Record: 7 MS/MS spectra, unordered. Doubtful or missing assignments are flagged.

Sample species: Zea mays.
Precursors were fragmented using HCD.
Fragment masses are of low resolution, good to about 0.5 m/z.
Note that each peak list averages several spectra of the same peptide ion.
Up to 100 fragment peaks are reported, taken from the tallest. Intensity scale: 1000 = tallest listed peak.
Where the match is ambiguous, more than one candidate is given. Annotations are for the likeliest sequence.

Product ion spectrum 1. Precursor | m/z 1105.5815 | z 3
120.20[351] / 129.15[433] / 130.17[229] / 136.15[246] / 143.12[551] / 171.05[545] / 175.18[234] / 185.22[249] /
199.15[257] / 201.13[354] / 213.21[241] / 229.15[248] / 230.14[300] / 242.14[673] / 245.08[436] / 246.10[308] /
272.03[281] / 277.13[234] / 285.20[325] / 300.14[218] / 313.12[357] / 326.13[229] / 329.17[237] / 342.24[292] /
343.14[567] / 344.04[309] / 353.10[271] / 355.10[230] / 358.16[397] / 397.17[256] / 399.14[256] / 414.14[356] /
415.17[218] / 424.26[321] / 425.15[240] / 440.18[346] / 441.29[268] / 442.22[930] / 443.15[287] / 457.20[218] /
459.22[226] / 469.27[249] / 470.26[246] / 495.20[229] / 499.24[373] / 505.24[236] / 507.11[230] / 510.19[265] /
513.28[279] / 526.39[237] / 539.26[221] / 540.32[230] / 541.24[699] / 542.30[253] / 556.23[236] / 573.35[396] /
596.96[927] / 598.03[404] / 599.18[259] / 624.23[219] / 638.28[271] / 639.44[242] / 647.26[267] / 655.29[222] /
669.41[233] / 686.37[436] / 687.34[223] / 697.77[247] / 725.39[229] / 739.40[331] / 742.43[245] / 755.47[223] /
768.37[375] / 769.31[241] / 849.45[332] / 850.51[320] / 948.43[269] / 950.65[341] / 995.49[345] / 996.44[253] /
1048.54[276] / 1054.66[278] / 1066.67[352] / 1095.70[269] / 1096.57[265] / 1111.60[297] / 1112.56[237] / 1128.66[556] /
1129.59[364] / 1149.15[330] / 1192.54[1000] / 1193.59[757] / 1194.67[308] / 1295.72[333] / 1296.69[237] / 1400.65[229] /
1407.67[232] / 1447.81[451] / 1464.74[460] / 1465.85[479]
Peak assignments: {"246.10": "y2", "459.22": "y4", "230.14": "y4++", "573.35": "y5", "686.37": "y6", "849.45": "y7", "948.43": "y8", "1192.54": "y10", "596.96": "y10++", "647.26": "y11++", "1407.67": "y12", "1464.74": "y13", "171.05": "b2", "242.14": "b3", "313.12": "b4", "442.22": "b5", "541.24": "b6", "655.29": "b8", "768.37": "b9", "995.49": "b11", "1066.67": "b12", "1295.72": "b14", "129.15": "y1-H2O", "229.15": "y2-NH3", "556.23": "y5-NH3", "1048.54": "b12-H2O", "739.40": "b16-H2O++", "143.12": "a2", "513.28": "a6", "136.15": "Imm-Y", "443.15": "b5 13C", "542.30": "b6 13C", "687.34": "y6 13C", "769.31": "b9 13C", "996.44": "b11 13C", "1193.59": "y10 13C", "1296.69": "b14 13C", "1465.85": "y13 13C"}
Sequences that fit: {"AVAAEVGGLNIANDVTQ[+0.9840]LIGNTPM[+15.9949]VYLNNVVK": "45%", "AVAAEVGGLNIAN[+0.9840]DVTQLIGNTPM[+15.9949]VYLNNVVK": "25%", "AVAAEVGGLNIANDVTQLIGN[+0.9840]TPM[+15.9949]VYLNNVVK": "15%", "AVAAEVGGLN[+0.9840]IANDVTQLIGNTPM[+15.9949]VYLNNVVK": "10%"}

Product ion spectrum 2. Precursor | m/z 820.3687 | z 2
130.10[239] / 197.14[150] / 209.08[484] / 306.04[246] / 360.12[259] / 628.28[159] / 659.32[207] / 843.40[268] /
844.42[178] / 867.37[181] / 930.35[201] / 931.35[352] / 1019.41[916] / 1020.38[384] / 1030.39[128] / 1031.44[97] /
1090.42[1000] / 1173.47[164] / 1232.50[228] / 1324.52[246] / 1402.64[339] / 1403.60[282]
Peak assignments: {"1019.41": "y9", "1090.42": "y10", "1324.52": "y12", "130.10": "y1-NH3", "930.35": "y8-H2O", "931.35": "y8-NH3", "1020.38": "y9 13C"}
Sequences that fit: {"DSLSM[+15.9949]AAQC[+57.0215]DGEVIK": "60%"}

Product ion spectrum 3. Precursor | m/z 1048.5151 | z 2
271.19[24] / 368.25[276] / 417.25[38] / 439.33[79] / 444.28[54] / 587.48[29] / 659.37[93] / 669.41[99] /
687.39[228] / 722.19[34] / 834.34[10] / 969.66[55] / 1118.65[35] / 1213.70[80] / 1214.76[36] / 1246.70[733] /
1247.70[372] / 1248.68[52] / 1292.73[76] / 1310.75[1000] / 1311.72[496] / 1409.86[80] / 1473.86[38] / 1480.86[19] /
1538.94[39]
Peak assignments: {"587.48": "y5", "969.66": "y9", "1213.70": "y11", "1310.75": "y12", "1409.86": "y13", "1480.86": "y14", "417.25": "b4", "687.39": "b8", "1292.73": "y12-H2O", "669.41": "b8-H2O", "659.37": "a8", "1214.76": "y11 13C", "1311.72": "y12 13C"}
Sequences that fit: {"DGFPAAGAVPPM[+15.9949]GHSTALQQK": "90%"}

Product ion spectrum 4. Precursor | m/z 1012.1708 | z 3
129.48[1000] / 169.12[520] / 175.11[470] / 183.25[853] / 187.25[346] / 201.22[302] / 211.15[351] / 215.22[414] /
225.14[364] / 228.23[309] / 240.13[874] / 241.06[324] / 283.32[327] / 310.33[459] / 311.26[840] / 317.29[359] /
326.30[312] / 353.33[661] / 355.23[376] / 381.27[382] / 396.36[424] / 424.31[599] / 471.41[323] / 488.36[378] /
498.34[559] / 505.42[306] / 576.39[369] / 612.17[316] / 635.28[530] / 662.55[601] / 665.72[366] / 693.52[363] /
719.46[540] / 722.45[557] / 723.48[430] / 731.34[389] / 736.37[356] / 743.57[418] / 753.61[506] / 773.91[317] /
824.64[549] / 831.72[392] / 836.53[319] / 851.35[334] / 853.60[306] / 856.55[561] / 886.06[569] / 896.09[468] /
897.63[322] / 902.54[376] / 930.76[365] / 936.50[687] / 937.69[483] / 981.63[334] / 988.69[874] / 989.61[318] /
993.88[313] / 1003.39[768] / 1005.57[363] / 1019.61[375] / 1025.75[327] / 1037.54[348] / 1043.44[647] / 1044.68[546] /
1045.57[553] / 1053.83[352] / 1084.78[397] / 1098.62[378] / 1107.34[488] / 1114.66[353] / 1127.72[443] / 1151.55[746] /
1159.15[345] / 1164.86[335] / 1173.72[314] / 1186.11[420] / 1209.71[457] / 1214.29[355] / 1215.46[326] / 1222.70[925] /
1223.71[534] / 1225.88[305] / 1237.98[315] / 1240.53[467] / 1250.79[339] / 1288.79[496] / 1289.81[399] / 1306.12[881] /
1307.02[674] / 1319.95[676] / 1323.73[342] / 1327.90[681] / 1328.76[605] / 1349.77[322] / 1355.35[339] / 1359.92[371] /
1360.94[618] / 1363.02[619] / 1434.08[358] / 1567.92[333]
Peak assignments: {"175.11": "y1", "488.36": "y4", "753.61": "y6", "824.64": "y7", "1084.78": "y9", "1288.79": "y11", "1359.92": "y12", "1159.15": "y21++", "1240.53": "y22++", "1306.12": "y23++", "1363.02": "y24++", "1434.08": "y26++", "169.12": "b2", "240.13": "b3", "311.26": "b4", "424.31": "b5", "902.54": "b18++", "773.91": "b15++ or y14++", "988.69": "y18++ or y27+++", "1289.81": "y11 13C"}
Sequences that fit: {"APAAIMYN[+0.9840]ILGEDEGEAGFFLAHQLISR": "98%"}

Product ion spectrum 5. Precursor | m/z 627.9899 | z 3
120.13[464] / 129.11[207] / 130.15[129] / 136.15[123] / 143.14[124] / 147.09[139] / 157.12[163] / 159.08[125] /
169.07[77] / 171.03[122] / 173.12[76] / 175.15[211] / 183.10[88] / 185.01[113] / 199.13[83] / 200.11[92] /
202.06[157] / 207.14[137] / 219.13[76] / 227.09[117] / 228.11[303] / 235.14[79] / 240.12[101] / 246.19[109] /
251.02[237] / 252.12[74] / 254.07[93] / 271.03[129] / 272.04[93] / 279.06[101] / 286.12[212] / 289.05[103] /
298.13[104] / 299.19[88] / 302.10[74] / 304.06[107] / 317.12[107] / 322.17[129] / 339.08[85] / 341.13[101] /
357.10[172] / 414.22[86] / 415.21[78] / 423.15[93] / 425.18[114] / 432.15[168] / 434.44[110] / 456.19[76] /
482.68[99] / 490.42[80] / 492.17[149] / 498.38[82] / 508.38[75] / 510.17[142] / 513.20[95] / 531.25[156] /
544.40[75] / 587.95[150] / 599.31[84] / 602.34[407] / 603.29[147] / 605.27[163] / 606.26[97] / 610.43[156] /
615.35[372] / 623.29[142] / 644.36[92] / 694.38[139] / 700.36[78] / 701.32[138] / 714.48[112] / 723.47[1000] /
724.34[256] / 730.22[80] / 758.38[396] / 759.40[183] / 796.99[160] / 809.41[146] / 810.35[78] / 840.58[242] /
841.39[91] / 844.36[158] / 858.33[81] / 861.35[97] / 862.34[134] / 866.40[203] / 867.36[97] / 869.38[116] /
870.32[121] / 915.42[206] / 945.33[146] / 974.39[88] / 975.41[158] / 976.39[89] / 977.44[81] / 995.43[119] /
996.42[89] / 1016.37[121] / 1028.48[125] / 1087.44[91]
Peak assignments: {"147.09": "y1", "246.19": "y2", "317.12": "y3", "432.15": "y4", "531.25": "y5", "602.34": "y6", "302.10": "y6++", "701.32": "y7", "758.38": "y8", "730.22": "y15++", "185.01": "b2", "322.17": "b3", "423.15": "b4", "510.17": "b5", "623.29": "b6", "694.38": "b7", "809.41": "b8", "866.40": "b9", "995.43": "b10", "498.38": "b10++", "228.11": "y2-H2O", "414.22": "y4-H2O", "492.17": "b5-H2O", "605.27": "b6-H2O", "157.12": "a2", "603.29": "y6 13C", "759.40": "y8 13C", "810.35": "b8 13C", "867.36": "b9 13C", "996.42": "b10 13C"}
Sequences that fit: {"AIHTSLADGEQ[+0.9840]GVAVDAVK": "99%"}

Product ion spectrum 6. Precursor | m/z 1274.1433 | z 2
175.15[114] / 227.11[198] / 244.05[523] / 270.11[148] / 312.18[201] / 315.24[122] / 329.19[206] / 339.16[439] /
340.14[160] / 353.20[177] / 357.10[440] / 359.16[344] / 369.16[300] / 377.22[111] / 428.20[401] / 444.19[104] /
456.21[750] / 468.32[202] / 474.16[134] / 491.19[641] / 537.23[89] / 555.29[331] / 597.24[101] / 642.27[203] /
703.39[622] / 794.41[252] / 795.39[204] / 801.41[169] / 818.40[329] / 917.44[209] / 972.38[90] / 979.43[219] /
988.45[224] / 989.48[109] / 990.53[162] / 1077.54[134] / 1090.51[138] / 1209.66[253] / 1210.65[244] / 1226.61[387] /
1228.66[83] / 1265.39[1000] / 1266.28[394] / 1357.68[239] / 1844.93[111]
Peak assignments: {"377.22": "y3", "491.19": "y4", "703.39": "y6", "818.40": "y7", "917.44": "y8", "988.45": "y9", "1226.61": "y11", "1357.68": "y12", "244.05": "b2", "357.10": "b3", "456.21": "b4", "555.29": "b5", "642.27": "b6", "990.53": "b9", "1077.54": "b10", "1844.93": "b17", "979.43": "b18++", "359.16": "y3-H2O", "474.16": "y4-NH3", "801.41": "y7-NH3", "227.11": "b2-NH3", "339.16": "b3-H2O", "537.23": "b5-H2O", "972.38": "b9-H2O", "329.19": "a3", "428.20": "a4", "1265.39": "p-H2O++", "989.48": "y9 13C"}
Sequences that fit: {"DKLVVSTSC[+57.0215]SLMHTAVDLVNETK": "99%"}

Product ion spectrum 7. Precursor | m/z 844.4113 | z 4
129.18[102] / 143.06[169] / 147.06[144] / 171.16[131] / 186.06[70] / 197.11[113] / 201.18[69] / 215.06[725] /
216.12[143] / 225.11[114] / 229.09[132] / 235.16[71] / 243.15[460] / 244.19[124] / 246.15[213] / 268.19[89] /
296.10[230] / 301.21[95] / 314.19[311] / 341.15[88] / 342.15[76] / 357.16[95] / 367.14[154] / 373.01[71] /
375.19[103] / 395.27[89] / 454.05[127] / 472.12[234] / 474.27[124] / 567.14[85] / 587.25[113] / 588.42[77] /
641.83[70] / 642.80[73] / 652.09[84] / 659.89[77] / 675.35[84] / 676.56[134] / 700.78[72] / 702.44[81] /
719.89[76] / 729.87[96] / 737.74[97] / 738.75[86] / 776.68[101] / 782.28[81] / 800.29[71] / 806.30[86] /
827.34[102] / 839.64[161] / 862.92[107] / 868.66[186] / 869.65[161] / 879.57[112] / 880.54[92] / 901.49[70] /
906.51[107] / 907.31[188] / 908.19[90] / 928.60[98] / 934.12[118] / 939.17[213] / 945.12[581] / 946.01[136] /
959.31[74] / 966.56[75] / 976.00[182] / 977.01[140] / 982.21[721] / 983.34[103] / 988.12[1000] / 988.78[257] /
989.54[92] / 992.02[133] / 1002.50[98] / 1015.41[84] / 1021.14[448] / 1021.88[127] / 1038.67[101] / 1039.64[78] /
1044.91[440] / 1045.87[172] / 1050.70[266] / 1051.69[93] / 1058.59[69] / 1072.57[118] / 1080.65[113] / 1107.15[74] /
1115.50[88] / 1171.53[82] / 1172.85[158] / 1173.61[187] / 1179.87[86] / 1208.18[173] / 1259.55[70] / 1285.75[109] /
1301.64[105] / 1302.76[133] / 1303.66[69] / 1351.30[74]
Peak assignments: {"147.06": "y1", "246.15": "y2", "375.19": "y3", "474.27": "y4", "587.25": "y5", "702.44": "y6", "1072.57": "y9", "1173.61": "y10", "934.12": "y16++", "1115.50": "y19++", "1259.55": "y22++", "907.31": "y24+++", "945.12": "y25+++", "988.12": "y26+++", "1021.14": "y27+++", "1044.91": "y28+++", "243.15": "b2", "314.19": "b3", "129.18": "y1-H2O", "357.16": "y3-H2O", "1351.30": "y24-H2O++", "225.11": "b2-H2O", "296.10": "b3-H2O", "395.27": "b4-H2O", "215.06": "a2", "806.30": "y21+++ or b22+++", "1002.50": "y17++ or a10", "1302.76": "y11 or y23++"}
Sequences that fit: {"ELAVENDSTADEPHKGEIHQ[+0.9840]TLEQDLVEVK": "55%", "ELAVEN[+0.9840]DSTADEPHKGEIHQTLEQDLVEVK": "40%"}